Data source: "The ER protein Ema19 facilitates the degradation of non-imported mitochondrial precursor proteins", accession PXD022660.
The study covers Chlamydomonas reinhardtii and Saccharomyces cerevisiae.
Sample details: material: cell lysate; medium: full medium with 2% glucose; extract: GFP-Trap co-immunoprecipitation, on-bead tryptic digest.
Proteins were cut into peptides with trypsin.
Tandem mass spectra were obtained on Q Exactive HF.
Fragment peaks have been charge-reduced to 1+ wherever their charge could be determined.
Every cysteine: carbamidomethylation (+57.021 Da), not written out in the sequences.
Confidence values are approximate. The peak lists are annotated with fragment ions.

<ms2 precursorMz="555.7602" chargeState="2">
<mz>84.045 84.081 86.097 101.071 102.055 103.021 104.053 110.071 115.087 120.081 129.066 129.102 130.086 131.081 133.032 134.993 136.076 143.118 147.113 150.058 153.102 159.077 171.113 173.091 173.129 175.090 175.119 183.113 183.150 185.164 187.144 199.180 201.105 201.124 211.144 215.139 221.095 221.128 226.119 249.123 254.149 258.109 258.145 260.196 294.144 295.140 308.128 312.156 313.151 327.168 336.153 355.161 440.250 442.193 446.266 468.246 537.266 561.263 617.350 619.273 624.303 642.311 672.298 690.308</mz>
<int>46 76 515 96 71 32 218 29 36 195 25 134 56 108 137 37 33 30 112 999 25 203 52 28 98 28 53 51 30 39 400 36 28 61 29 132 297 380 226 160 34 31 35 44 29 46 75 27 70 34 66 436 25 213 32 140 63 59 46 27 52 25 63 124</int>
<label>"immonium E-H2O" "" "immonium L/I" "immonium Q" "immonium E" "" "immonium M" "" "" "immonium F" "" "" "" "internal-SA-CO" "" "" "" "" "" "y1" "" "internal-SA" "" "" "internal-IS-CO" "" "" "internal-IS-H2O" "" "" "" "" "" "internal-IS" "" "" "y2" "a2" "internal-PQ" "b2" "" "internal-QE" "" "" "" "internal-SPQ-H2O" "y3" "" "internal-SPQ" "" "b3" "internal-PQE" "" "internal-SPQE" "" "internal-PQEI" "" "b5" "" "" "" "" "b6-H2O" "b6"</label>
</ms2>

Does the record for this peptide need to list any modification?
No, none.

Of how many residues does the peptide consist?
Residues: 10.

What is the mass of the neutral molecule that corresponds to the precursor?
1109.506 Da, obtained as 2 × (m/z − 1.00728).

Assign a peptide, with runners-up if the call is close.
  TFSPQEISAM (0.99)

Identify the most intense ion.
Peak at m/z 150.058, assigned y1: the last residue (M), charge 1+.

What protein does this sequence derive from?
Ribosome-associated molecular chaperone SSB2 (SSB2, P40150, Saccharomyces cerevisiae), residues 115 to 124 (other genes whose proteins hold it: 1).